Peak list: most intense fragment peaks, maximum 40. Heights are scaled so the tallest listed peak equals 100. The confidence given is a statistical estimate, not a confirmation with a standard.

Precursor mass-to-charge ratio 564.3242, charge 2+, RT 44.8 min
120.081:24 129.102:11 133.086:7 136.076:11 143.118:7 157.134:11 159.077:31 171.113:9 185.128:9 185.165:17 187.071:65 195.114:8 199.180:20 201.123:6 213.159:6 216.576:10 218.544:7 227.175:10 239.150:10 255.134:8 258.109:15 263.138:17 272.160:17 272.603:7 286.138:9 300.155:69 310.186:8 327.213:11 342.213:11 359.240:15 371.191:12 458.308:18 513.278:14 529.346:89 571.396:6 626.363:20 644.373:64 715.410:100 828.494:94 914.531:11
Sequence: DAILADAVRLA, probability 99%
PTMs: none; Elemental formula: C49H86N14O16; Monoisotopic mass: 1126.6346 Da; Precursor error: -0.7 ppm; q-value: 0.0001; Protein match: Pyruvate carboxylase (AA0117_g6085, A0A177DP67); Residues: 300-310; Precursor neutral mass: 1126.634 Da; Cleavage: one end was not made by the enzyme; Stretches of unproven order: D1-A2, R9-A11
Annotation:
y3: 359.240
y4: 458.308
y5: 529.346
y6: 644.373
y7: 715.410
y8: 828.494
b2: 187.071
b3: 300.155
y2-H2O: 185.128
y3-NH3: 342.213
y6-H2O: 626.363
a2: 159.077
a3: 272.160
int AV-CO: 143.118
int AV: 171.113
int IL-CO: 199.180
int IL: 227.175
int ADA: 258.109
int DAV: 286.138
int AVR: 327.213
int LADA: 371.191

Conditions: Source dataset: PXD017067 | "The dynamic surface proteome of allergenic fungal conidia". Digested with trypsin. Instrument used: Q Exactive.